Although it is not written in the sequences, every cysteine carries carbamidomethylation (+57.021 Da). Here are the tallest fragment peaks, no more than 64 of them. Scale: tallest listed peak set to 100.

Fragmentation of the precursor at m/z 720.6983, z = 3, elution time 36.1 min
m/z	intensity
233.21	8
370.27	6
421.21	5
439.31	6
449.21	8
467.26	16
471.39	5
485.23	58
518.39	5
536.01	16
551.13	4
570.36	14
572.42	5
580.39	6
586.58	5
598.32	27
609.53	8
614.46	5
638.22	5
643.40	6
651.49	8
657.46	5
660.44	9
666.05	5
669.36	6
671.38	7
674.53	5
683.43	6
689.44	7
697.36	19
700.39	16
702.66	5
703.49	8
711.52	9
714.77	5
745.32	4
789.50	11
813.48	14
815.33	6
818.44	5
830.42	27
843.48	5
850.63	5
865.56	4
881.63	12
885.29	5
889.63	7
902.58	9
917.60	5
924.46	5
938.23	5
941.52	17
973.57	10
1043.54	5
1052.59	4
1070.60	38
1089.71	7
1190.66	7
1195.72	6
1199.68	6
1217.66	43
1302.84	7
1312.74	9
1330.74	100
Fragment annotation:
233.21: y2 +VD
830.42: y9
572.42: b6
700.39: b7 +Q
813.48: b8 +L
941.52: b9 +Q
471.39: b9++
1070.60: b10 +E
536.01: b10++
1217.66: b11 +F
609.53: b11++
1330.74: b12 +I
666.05: b12++
850.63: b17++
439.31: b5-H2O
683.43: b7-NH3
1052.59: b10-H2O
1199.68: b11-H2O
1312.74: b12-H2O
What it could be:
1) KVASADQLQEFIPAGGSDIVD (confidence 99%)
Monoisotopic mass: 2159.0746 Da
Share of listed intensity explained: 47%
Bond coverage: 9 of 20
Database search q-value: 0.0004
Observed mass: 2159.073 Da
Residues the ladder does not order: K1-D6, P13-S17, D18-I19, V20-D21

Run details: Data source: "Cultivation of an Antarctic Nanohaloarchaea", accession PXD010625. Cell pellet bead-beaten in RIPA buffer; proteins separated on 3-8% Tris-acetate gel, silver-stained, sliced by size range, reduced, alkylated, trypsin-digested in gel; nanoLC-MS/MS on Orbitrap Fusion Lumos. The sample: run type: fraction series; organism: Candidatus Nanohaloarchaeum antarcticus with Halorubrum lacusprofundi (enrichment co-culture); material: cells (whole cell protein extract); extract: SDS-PAGE gel slice, in-gel trypsin digest; fraction: gel slice 95-175 kDa. Peptides were generated by digestion with trypsin. Source instrument: Orbitrap Fusion Lumos. MS2 resolution: low (0.5 m/z tolerance).